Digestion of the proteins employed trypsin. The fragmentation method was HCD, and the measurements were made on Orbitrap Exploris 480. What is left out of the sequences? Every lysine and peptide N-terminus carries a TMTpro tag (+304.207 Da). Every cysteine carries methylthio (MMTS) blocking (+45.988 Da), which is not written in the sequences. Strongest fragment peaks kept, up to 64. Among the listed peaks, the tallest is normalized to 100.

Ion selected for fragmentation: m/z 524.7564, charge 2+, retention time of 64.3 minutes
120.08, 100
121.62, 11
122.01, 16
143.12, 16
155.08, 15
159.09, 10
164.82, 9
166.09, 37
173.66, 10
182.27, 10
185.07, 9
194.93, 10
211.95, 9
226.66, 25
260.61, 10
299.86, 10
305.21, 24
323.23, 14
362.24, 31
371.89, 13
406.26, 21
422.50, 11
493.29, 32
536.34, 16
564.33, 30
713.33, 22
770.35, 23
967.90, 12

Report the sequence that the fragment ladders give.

For precursor m/z 524.7564 and charge 2+: neutral mass 1047.498 Da.

b ladder, read from the N-terminal end, beginning with a proton (1.007):
b1 406.26: +405.25 = T with the terminal +304.21
b2 493.29: +87.03 = S
b3 564.33: +71.04 = A
b4 713.33: +149.00 = C(+45.99)
b5 770.35: +57.02 = G
Last b ion to whole peptide (MH+, less water): 260.14 = a mass that would fit F + L/I

Combined: TSACG[260.14]. These steps give only the mass of each gap.

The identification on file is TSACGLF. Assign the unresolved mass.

Gap 260.14 -> LF (260.152)
Total: 1047.505 Da calculated, 1047.498 Da from the precursor.

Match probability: 0.99
Explained peaks: 120.08 (Imm-F); 166.09 (y1); 305.21 (tag ion); 406.26 (b1); 493.29 (b2); 536.34 (a3); 564.33 (b3); 713.33 (b4); 770.35 (b5)